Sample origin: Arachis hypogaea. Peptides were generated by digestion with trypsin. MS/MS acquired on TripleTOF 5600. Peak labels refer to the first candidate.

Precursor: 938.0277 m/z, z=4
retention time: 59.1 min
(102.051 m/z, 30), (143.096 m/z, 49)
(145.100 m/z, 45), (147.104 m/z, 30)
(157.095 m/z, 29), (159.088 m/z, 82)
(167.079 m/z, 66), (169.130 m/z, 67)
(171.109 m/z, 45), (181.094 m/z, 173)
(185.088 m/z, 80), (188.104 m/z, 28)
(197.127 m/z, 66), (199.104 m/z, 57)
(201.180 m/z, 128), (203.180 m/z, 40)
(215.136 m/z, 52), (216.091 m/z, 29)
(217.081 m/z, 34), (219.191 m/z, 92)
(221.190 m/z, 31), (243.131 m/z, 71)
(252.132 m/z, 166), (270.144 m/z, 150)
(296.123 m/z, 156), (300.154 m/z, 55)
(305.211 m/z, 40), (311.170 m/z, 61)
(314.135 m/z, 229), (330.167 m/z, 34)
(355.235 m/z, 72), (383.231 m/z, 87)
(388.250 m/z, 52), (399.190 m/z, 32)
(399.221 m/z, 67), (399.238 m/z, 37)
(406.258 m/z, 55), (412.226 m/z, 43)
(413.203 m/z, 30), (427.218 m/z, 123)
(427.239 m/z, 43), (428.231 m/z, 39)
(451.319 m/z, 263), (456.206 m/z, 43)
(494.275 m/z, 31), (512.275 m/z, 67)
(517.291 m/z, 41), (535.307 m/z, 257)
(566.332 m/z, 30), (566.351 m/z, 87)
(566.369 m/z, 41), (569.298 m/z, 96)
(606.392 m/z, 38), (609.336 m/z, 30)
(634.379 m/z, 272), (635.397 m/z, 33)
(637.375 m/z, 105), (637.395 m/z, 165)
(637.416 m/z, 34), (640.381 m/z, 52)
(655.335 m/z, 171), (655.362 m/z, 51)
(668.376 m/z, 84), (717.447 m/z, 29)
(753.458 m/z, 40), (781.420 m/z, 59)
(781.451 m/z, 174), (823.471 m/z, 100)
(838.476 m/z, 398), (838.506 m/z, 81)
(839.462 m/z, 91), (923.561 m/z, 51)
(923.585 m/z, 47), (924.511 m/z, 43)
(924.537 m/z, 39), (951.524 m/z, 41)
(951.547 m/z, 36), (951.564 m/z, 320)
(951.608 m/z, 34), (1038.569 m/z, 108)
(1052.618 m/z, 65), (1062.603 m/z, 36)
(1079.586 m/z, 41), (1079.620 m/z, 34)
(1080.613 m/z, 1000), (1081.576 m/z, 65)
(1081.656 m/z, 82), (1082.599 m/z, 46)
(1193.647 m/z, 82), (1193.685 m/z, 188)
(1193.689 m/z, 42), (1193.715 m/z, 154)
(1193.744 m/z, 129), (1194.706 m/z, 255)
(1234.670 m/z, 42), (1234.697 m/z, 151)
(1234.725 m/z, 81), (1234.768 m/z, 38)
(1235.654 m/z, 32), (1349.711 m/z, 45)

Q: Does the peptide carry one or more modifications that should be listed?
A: Yes (an iTRAQ 8-plex tag on the N-terminus and an iTRAQ 8-plex tag on K29).

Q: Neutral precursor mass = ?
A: Computed: 3748.082 Da. Method: (m/z − 1.00728) × 4.

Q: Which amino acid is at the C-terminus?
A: It is lysine (K).

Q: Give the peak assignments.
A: 451.319 is y1 +K(itraq8) | 566.351 is y2 +D | 637.375 is y3 +A | 823.471 is y4 +W | 924.511 is y5 +T | 1038.569 is y6 +N | 1234.670 is y8 +PV | 1349.711 is y9 +D | 406.258 is b1 +(itraq8)-T | 535.307 is b2 +E | 634.379 is b3 +V | 781.451 is b4 +F | 838.476 is b5 +G | 951.547 is b6 +L | 1080.613 is b7 +E | 1193.685 is b8 +I | 609.336 is y8-NH3 2+ | 517.291 is b2-H2O | 1062.603 is b7-H2O | 606.392 is a3 | 923.561 is a6 | 314.135 is int PSE | 330.167 is int SEI | 383.231 is int IPTA | 413.203 is int VPSE | 512.275 is int PTAIE | 569.298 is int PTAIEG | 655.335 is int PSEILD

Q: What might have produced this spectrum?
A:
1. (itraq8)-TEVFGLEIPTAIEGVPSEILDPVNTWADK(itraq8) | 99%